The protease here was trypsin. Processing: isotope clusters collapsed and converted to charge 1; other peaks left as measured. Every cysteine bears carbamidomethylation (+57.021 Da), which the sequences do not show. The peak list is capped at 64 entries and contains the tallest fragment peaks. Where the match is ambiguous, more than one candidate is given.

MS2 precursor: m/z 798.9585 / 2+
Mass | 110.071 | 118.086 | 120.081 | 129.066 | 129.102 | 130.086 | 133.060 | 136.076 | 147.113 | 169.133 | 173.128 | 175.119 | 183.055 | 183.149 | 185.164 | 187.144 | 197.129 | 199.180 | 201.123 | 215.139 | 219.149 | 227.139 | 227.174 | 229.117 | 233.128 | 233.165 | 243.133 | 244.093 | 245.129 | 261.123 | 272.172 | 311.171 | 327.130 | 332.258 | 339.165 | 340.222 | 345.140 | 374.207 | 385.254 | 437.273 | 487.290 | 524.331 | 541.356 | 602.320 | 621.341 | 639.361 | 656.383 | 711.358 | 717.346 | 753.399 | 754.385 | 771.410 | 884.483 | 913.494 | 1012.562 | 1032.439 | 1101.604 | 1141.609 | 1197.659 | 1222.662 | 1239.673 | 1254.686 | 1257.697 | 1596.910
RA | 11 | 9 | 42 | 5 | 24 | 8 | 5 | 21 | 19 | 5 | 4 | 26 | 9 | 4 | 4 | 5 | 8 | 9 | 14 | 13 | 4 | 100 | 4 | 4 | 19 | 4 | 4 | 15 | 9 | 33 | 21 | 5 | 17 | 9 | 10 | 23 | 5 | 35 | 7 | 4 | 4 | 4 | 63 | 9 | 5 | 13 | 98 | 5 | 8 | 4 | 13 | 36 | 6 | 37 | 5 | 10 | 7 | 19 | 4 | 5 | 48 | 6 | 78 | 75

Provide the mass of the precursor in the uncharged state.
The calculation (m/z − 1.00728) × 2 returns 1595.902 Da.

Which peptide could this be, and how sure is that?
{"(ac)-ALLPYLLDDLRPR": 0.99}

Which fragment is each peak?
136.08: imm. Y, 175.12: y1, 199.18: internal LL-CO, 201.12: internal LD-CO, 227.14: b2, 227.17: internal LL, 229.12: internal LD, 233.13: internal PY-CO, 261.12: internal PY, 272.17: y2, 340.22: b3, 374.21: internal LPY, 437.27: b4, 487.29: internal LLPY, 524.33: y4-NH3, 541.36: y4, 602.32: internal PYLLD, 639.36: y5-NH3, 656.38: y5, 717.35: internal PYLLDD, 753.40: y6-H2O, 754.39: y6-NH3, 771.41: y6, 1239.67: y10-H2O, 1257.70: y10, 1596.91: parent

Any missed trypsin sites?
The peptide contains none.

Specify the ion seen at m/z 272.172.
At m/z 272.172 the ion is y2, which denotes the last 2 residues (PR), charge 1+.

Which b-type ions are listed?
b2, b3 and b4.

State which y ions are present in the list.
y1, y2, y4, y5, y6 and y10.